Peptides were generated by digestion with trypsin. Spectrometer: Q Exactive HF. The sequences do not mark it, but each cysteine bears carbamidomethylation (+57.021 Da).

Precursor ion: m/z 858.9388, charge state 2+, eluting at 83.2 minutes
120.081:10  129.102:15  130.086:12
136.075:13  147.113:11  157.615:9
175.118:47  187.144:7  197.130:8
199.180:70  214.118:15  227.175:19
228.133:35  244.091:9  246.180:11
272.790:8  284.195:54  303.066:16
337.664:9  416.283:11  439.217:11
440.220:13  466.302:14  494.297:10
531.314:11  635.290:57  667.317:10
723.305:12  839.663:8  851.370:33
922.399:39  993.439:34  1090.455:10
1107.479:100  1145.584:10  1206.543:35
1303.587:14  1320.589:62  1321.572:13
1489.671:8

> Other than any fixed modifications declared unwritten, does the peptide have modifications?
Negative.

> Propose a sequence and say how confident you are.
IGIINVNAATDSCVNR
Confidence in the match: 99%

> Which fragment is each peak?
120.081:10 [none]  129.102:15 [none]  130.086:12 [none]
136.075:13 [none]  147.113:11 [none]  157.615:9 [none]
175.118:47 [y1]  187.144:7 [none]  197.130:8 [none]
199.180:70 [internal II-CO]  214.118:15 [internal NV]  227.175:19 [internal II]
228.133:35 [internal IN]  244.091:9 [none]  246.180:11 [none]
272.790:8 [none]  284.195:54 [b3]  303.066:16 [none]
337.664:9 [none]  416.283:11 [none]  439.217:11 [none]
440.220:13 [none]  466.302:14 [none]  494.297:10 [b5-NH3]
531.314:11 [none]  635.290:57 [y5]  667.317:10 [none]
723.305:12 [none]  839.663:8 [none]  851.370:33 [y7]
922.399:39 [y8]  993.439:34 [y9]  1090.455:10 [y10-NH3]
1107.479:100 [y10]  1145.584:10 [none]  1206.543:35 [y11]
1303.587:14 [none]  1320.589:62 [y12]  1321.572:13 [none]
1489.671:8 [none]

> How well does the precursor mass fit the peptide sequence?
Error +0.3 ppm vs. calculated m/z 858.9385.

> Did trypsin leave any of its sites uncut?
Zero missed sites.

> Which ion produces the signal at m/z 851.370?
The identity of the m/z 851.370 peak is y7: the last 7 residues (TDSCVNR), charge 1+.

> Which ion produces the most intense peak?
That's y10 at m/z 1107.479, in other words the last 10 residues (NAATDSCVNR), charge 1+.